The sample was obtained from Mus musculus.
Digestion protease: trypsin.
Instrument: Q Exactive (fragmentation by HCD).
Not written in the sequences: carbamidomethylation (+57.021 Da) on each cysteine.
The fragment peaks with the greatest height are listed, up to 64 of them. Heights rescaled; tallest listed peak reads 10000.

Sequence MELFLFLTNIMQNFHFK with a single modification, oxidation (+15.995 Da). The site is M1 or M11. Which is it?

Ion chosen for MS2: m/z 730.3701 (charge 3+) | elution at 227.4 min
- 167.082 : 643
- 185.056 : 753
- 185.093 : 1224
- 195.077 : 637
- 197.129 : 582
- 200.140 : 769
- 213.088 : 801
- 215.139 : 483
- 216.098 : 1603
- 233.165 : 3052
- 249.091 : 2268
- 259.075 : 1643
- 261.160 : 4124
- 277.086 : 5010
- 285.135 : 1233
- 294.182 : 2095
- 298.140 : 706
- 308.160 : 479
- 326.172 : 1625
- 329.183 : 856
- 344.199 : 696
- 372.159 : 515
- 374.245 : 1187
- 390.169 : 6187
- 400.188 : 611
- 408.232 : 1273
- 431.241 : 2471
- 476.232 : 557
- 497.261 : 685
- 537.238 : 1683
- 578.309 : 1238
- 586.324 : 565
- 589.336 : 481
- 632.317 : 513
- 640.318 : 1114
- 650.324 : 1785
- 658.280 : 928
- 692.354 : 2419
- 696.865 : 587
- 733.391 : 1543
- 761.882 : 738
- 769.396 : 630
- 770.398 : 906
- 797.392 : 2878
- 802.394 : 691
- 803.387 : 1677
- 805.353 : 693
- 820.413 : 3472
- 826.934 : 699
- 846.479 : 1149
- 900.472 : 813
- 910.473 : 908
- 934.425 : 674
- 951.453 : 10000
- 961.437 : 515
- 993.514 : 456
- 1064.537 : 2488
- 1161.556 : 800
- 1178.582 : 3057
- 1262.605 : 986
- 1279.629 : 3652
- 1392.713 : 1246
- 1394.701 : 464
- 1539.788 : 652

Localized to M1: M(ox)ELFLFLTNIMQNFHFK. The observation of b2 at 277.086, b3 at 390.169 and y7 at 951.453 is consistent with M1 and inconsistent with M11.

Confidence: 0.99
Peak annotations: 294.182 [y2]; 431.241 [y3]; 578.309 [y4]; 692.354 [y5]; 820.413 [y6]; 951.453 [y7]; 476.232 [y7++]; 1064.537 [y8]; 1178.582 [y9]; 1279.629 [y10]; 640.318 [y10++]; 1392.713 [y11]; 696.865 [y11++]; 1539.788 [y12]; 770.398 [y12++]; 826.934 [y13++]; 900.472 [y14++]; 277.086 [b2]; 390.169 [b3]; 537.238 [b4]; 650.324 [b5]; 797.392 [b6]; 910.473 [b7]; 803.387 [y6-NH3]; 934.425 [y7-NH3]; 1161.556 [y9-NH3]; 1262.605 [y10-NH3]; 761.882 [y12-NH3++]; 213.088 [b2-CH4SO]; 259.075 [b2-H2O]; 326.172 [b3-CH4SO]; 372.159 [b3-H2O]; 586.324 [b5-CH4SO]; 632.317 [b5-H2O]; 733.391 [b6-CH4SO]; 846.479 [b7-CH4SO]; 993.514 [b8-H2O]; 249.091 [a2]; 769.396 [a6]; 197.129 [int LT-H2O]; 215.139 [int LT]; 216.098 [int TN]; 233.165 [int LF-CO]; 261.160 [int LF]; 285.135 [int FH]; 329.183 [int LTN]; 374.245 [int LFL]; 408.232 [int FLF]